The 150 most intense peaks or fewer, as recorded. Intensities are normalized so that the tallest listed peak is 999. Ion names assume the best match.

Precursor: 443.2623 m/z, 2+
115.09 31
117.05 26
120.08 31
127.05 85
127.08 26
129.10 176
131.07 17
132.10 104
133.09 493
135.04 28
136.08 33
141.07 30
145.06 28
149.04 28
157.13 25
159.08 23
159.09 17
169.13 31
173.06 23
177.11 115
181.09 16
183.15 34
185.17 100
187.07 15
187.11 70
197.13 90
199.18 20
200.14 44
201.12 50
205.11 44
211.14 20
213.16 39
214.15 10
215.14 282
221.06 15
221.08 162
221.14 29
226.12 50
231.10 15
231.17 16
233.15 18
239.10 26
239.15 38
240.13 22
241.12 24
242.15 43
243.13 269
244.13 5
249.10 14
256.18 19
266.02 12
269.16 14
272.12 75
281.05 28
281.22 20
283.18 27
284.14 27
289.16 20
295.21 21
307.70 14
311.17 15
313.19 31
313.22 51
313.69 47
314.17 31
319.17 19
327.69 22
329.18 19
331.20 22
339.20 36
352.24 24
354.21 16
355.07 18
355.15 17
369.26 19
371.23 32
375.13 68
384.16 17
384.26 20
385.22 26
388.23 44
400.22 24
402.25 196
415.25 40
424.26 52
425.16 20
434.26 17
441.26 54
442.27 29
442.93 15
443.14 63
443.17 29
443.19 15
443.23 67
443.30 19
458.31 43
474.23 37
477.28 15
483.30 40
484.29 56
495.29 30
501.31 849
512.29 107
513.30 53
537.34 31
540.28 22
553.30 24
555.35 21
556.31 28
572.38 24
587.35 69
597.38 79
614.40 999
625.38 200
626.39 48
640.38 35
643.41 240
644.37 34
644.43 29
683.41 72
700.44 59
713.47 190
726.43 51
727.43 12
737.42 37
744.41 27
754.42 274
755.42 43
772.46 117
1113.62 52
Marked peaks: y1 = 132.10, y3 = 402.25, y4 = 501.31, y5 = 614.40, y5++ = 307.70, y6 = 713.47, b2 = 173.06, b3 = 272.12, b6 = 640.38, b7 = 754.42, y3-NH3 = 385.22, y4-H2O = 483.30, a2 = 145.06, a3 = 244.13, prec-H2O++ = 434.26, internal-LVR = 369.26, b7 isotope = 755.42
Peptide matches:
1. GDVLVRNL - high
Modifications: none; Calculated mass: 884.5080 Da; Mass error: +2.3 ppm; Intensity explained: 35%; Bond coverage: 6 of 7; Neutral mass: 884.510 Da; Residues the ladder does not order: G1-D2

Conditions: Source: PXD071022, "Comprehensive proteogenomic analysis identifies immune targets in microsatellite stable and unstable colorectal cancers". The sample analysed here came from Homo sapiens. The sample: material: primary tumor tissue (colon); clinical group: colorectal adenocarcinoma; extract: HLA class I peptides (W6/32 immunoprecipitation). Digestion: none; peptides measured without protease treatment. The instrument was Orbitrap Ascend.